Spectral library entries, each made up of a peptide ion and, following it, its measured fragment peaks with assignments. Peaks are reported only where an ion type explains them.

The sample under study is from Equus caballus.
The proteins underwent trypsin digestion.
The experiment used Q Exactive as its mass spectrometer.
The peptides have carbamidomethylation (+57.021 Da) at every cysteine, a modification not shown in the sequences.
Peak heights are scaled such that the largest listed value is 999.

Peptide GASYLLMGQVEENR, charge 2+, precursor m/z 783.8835
136.076: 999 "imm Y"
831.396: 873 "y7"
962.437: 774 "y8"
1075.520: 616 "y9"
289.162: 395 "y2"
175.119: 295 "y1"
216.098: 290 "b3"
223.108: 265 "internal-SY-CO"
251.103: 244 "internal-SY"
361.150: 225 "b4-H2O"
1188.604: 194 "y10"
249.160: 183 "internal-YL-CO"
351.166: 175 "a4"
198.087: 175 "b3-H2O"
646.317: 164 "y5"
547.247: 160 "y4"
346.177: 159 "internal-SYL-H2O"
418.205: 154 "y3"
277.155: 140 "internal-YL"
272.136: 136 "y2-NH3"
364.187: 130 "internal-SYL"
492.247: 120 "b5"
464.251: 112 "a5"
474.235: 102 "b5-H2O"
186.088: 91 "internal-GQ"
227.176: 90 "internal-LL"
158.092: 86 "y1-NH3"
379.162: 86 "b4"
199.181: 80 "internal-LL-CO"
317.129: 75 "internal-MGQ"
774.373: 74 "y6"
814.368: 53 "y7-NH3"
1058.493: 51 "y9-NH3"
945.413: 47 "y8-NH3"
587.318: 47 "b6-H2O"
ID confidence: confident, 99%